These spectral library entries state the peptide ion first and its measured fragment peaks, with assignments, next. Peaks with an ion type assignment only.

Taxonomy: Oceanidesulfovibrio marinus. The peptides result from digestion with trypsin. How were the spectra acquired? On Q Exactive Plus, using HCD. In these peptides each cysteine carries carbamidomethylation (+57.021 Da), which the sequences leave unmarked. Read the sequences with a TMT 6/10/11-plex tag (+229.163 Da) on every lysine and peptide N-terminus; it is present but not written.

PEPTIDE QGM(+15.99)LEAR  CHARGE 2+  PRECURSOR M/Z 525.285
158.092 3 y1-NH3
175.119 7 y1
229.129 2 y2-NH3
230.170 3 tag ion
246.156 23 y2
330.234 1 a1
358.228 2 b1
493.285 100 precursor-CH4SO++
498.288 1 b3-CH4SO
516.277 1 precursor-H2O++
562.287 1 b3
611.370 2 b4-CH4SO
628.343 2 y6-CH4SO
740.414 9 b5-CH4SO
804.412 4 b5
811.456 1 b6-CH4SO
P(correct): 0.98

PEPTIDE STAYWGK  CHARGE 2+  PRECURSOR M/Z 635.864
136.076 30 imm. Y
159.093 4 imm. W
230.170 100 tag ion
289.207 10 a1
317.202 32 b1
376.275 55 y1
390.254 6 a2
400.240 3 b2-H2O
418.249 19 b2
433.297 50 y2
461.292 7 a3
471.276 4 b3-H2O
489.287 33 b3
619.377 41 y3
624.355 10 a4
626.860 23 precursor-H2O++
652.351 47 b4
782.440 24 y4
810.436 4 a5
838.428 16 b5
853.477 13 y5
895.447 5 b6
954.527 16 y6
P(correct): 0.99